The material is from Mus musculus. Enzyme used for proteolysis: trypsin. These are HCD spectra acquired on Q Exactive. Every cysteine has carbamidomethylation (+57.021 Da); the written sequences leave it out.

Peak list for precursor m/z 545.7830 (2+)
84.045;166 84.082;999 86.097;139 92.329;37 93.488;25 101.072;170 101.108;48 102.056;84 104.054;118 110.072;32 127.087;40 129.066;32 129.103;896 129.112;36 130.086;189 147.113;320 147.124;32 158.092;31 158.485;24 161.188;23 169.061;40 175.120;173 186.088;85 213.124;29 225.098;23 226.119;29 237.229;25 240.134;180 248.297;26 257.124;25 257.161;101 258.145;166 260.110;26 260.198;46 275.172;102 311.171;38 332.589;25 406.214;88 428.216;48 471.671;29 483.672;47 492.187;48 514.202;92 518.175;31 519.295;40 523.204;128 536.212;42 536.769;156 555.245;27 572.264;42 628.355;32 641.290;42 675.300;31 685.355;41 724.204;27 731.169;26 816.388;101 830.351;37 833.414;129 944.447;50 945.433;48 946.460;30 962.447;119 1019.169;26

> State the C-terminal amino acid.
Lysine, symbol K.

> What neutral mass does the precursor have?
1089.551 Da, the result of (m/z minus 1.00728) times 2.

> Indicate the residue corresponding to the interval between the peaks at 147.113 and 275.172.
The spacing of 128.059 matches glutamine (Q), whose residue mass is 128.059.

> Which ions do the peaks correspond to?
147.113 (y1) | 275.172 (y2) | 406.214 (y3) | 519.295 (y4) | 833.414 (y7) | 962.447 (y8) | 258.145 (b2) | 572.264 (b5) | 685.355 (b6) | 816.388 (b7) | 944.447 (b8) | 129.103 (y1-H2O) | 130.086 (y1-NH3) | 257.161 (y2-H2O) | 945.433 (y8-NH3) | 240.134 (b2-H2O) | 555.245 (b5-NH3) | 101.108 (a1) | 536.769 (precursor-H2O^2) | 428.216 (internal NAEL) | 84.045 (imm(E-H2O)) | 84.082 (imm(K-NH3)) | 86.097 (imm(L/I)) | 101.072 (imm(Q)) | 102.056 (imm(E)) | 104.054 (imm(M))

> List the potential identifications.
KENAELMQK, 0.99

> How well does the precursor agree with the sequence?
The theoretical value, m/z 545.7817, yields a relative error of +2.4 ppm.

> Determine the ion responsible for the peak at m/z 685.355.
m/z 685.355 is due to b6, that is, the first 6 residues (KENAEL), charge 1+.

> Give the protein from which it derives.
Transport and Golgi organization protein 1 homolog (Mia3, Q8BI84), residues 1252 to 1260.